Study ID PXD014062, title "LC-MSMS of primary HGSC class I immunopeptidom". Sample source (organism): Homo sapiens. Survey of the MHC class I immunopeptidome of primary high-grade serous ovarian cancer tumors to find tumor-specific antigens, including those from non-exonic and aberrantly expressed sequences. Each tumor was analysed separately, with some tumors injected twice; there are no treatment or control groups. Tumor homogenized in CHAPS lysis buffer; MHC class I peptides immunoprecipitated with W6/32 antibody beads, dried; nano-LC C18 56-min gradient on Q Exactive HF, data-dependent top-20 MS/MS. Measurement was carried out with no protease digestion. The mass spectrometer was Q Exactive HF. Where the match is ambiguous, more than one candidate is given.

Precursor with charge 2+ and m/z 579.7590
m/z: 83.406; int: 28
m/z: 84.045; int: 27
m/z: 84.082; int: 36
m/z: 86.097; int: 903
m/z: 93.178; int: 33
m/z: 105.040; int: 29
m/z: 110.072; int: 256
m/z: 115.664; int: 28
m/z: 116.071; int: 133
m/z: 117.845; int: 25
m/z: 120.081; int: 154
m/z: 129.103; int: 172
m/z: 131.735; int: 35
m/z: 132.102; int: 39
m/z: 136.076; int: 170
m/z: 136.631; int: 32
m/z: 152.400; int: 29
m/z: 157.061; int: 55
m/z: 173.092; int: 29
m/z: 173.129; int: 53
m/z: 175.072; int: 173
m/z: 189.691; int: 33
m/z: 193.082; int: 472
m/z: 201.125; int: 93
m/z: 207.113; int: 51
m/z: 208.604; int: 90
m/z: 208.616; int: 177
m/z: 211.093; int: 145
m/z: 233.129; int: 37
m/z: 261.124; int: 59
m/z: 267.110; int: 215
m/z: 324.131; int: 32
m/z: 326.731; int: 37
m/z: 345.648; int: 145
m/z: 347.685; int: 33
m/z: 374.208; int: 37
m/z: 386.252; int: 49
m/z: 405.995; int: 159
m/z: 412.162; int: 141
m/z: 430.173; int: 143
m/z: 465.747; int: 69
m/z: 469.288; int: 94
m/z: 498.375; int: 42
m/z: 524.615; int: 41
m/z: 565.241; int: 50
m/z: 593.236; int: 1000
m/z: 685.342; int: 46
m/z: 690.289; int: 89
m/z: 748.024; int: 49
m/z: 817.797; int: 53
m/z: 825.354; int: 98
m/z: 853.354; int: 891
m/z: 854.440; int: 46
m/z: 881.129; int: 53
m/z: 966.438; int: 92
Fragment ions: immonium E-H2O 84.045, immonium L/I 86.097, immonium H 110.072, immonium Y 136.076, internal-LS-CO 173.129, y2-H2O 175.072, y2 193.082, internal-LS 201.125, internal-YP-CO 233.129, internal-YP 261.124, b2 267.110, b5++ 345.648, internal-PYL 374.208, b3-H2O 412.162, b3 430.173, a4 565.241, b4 593.236, b5 690.289, a6 825.354, b6 853.354, b7 966.438
Putative peptide: HEYYPYLSS (prob. 99%)
PTMs: none
Molecular formula: C55H71N11O17
Calculated mass: 1157.5029 Da
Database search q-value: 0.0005
Protein: Transcription factor PU.1 (SPI1, P17947)
Species: Homo sapiens
Precursor neutral mass: 1157.503 Da
Order not shown by the fragments: H1-E2